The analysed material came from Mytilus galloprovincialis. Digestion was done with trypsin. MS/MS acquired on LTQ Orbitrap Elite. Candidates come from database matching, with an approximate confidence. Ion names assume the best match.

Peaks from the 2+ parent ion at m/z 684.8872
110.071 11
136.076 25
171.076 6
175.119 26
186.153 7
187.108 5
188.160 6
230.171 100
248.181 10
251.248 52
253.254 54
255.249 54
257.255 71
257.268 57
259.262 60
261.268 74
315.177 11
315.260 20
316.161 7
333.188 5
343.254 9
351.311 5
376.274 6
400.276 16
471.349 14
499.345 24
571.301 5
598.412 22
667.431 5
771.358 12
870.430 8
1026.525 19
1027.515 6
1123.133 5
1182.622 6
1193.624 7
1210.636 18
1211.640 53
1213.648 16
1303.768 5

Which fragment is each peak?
[(175.119, "y1"), (333.188, "y3"), (771.358, "y7"), (870.430, "y8"), (1026.525, "y10"), (343.254, "b1"), (400.276, "b2"), (499.345, "b3"), (598.412, "b4"), (315.177, "y3-18"), (316.161, "y3-17"), (667.431, "b5-18"), (315.260, "a1"), (471.349, "a3"), (136.076, "Imm-Y"), (230.171, "intact tag")]

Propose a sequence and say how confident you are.
* [TMT6plex]-IGVVSYSTSAR [99%]

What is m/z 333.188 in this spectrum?
The m/z 333.188 peak is y3, meaning the last 3 residues (SAR), charge 1+.

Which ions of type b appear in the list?
b1, b2, b3 and b4.

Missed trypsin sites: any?
There are none.

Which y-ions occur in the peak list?
y1, y3, y7, y8 and y10.